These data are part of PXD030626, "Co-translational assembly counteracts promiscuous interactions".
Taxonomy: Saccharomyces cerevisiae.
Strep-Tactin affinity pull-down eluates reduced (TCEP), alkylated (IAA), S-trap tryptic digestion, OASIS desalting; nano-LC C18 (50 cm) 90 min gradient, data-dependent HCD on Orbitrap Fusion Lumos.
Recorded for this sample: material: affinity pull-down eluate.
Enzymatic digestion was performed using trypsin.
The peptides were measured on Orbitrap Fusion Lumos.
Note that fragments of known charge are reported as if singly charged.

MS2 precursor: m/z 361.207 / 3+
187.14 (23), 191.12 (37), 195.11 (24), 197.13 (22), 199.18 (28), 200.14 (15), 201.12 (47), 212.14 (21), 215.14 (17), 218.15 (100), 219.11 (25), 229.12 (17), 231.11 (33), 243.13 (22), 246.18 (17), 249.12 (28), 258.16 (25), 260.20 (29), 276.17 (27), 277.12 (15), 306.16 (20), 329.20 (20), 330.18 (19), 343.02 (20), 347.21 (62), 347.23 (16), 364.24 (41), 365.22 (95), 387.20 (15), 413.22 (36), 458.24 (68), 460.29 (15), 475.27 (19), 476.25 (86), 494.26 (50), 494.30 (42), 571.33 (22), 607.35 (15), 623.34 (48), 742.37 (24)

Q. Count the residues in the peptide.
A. Length: 9 residues.

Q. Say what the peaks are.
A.
- 191.12: int FA-CO
- 200.14: y_2-H2O
- 201.12: y_2-NH3
- 215.14: int LE-CO
- 218.15: y_2
- 219.11: int FA
- 243.13: int LE
- 249.12: int EF-CO
- 258.16: b_2-H2O
- 276.17: b_2
- 277.12: int EF
- 329.20: b_3-H2O
- 330.18: b_3-NH3
- 347.21: b_3
- 365.22: y_3
- 458.24: b_4-NH3
- 475.27: b_4
- 476.25: y_4-H2O
- 494.26: y_4
- 571.33: b_5-NH3
- 607.35: y_5

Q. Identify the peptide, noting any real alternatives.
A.
- KFAQLEFAK (99%)

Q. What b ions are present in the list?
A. b2, b3 and b4.